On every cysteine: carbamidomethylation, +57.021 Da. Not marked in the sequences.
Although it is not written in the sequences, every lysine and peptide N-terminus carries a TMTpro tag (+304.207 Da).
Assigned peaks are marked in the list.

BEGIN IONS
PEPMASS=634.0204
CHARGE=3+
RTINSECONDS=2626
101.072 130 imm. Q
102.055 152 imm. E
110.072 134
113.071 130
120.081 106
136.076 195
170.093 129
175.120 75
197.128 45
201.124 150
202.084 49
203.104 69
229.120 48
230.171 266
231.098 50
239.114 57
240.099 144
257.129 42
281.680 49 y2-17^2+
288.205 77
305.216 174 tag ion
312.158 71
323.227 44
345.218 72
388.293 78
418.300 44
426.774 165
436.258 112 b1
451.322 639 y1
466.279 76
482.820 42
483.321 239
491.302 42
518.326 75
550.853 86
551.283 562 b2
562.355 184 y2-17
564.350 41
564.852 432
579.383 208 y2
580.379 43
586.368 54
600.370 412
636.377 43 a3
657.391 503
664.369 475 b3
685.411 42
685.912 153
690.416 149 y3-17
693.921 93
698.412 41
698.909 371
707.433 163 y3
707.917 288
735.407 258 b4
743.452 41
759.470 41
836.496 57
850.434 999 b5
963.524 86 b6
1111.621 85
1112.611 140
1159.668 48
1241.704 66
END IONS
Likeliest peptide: MDLADLTEQQK (very strong)
Formula: C69[13C]14H140N16[15N]4O27S
Precursor error: +6.6 ppm
Share of listed intensity explained: 43%
Bond coverage: 9 of 10
Protein's organism: Mus musculus
Order taken from the database: T7-E8

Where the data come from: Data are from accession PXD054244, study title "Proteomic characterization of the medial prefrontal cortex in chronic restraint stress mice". Organism: Mus musculus. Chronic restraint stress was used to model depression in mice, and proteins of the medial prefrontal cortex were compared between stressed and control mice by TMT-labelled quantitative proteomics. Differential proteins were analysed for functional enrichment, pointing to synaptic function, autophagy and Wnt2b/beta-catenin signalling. Experimental condition: material: medial prefrontal cortex. The sample was digested using trypsin. The measurements were made on Orbitrap Fusion Lumos.